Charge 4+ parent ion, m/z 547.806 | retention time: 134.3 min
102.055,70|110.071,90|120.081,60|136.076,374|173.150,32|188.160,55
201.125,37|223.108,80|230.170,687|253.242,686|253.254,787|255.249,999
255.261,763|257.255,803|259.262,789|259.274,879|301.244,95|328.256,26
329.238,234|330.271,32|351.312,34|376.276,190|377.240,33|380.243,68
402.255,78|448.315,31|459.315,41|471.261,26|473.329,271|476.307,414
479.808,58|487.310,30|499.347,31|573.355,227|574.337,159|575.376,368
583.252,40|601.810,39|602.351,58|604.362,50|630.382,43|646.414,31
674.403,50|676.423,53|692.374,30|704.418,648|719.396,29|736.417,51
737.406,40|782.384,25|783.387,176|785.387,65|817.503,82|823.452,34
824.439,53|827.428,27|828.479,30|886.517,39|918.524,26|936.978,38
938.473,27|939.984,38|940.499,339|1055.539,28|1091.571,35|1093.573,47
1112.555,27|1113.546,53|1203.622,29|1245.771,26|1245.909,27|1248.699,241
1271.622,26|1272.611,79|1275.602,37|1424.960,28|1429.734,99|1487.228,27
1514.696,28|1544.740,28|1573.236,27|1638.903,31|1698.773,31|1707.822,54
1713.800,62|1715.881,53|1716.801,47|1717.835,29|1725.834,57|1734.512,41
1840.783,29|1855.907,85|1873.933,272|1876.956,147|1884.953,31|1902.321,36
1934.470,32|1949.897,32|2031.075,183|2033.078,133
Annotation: none
Top hit: no reliable match

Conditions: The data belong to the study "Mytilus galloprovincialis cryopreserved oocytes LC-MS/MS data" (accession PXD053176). Source species: Mytilus galloprovincialis. The sample: material: oocytes; multiplexed conditions: seawater control, DMSO 1.5 M, ethylene glycol 1.5 M, each cryoprotectant with flash freezing or monitored slow freezing; fraction: 6. The proteins had been digested by trypsin. The mass spectrometer was LTQ Orbitrap Elite.